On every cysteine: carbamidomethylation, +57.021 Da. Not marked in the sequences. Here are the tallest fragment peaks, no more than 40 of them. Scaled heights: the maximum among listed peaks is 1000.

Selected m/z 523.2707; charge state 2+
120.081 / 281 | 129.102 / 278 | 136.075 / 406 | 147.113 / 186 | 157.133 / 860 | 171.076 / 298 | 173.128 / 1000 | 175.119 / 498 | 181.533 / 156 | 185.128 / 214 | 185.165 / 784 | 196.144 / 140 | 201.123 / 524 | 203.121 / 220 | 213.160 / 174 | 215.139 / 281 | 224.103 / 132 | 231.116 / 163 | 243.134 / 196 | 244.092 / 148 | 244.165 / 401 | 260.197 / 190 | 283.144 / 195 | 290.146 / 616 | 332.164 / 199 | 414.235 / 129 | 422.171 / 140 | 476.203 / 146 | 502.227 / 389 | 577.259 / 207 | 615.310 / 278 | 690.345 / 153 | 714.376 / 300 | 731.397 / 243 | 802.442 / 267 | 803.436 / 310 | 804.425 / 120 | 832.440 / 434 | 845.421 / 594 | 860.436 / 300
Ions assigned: 173.128 [a2], 290.146 [y2], 845.421 [y7], 201.123 [b2], 175.119 [y1], 502.227 [y4], 714.376 [y6], 615.310 [y5], 332.164 [b3]
Likeliest peptide: TVMVIPDDR, 0.99
Mods: none | Formula: C44H76N12O15S | Calculated mass: 1044.5274 Da | Share of listed intensity explained: 35% | Bonds covered: 6 of 8 | Precursor neutral mass: 1044.527 Da | Residues the ladder does not order: T1-V2, P6-D7

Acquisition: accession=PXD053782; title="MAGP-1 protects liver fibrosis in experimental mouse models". Species: Mus musculus. The sample: material: liver extracellular matrix scaffold; genotype: wild type (Mfap2+/+ littermate); treatment: carbon tetrachloride (CCl4) injection; time: 8 weeks of CCl4; extract: decellularized insoluble matrix, in-solution digest. Proteins were subjected to digestion with trypsin. For these measurements the instrument was LTQ Orbitrap Elite and fragmentation was done by HCD.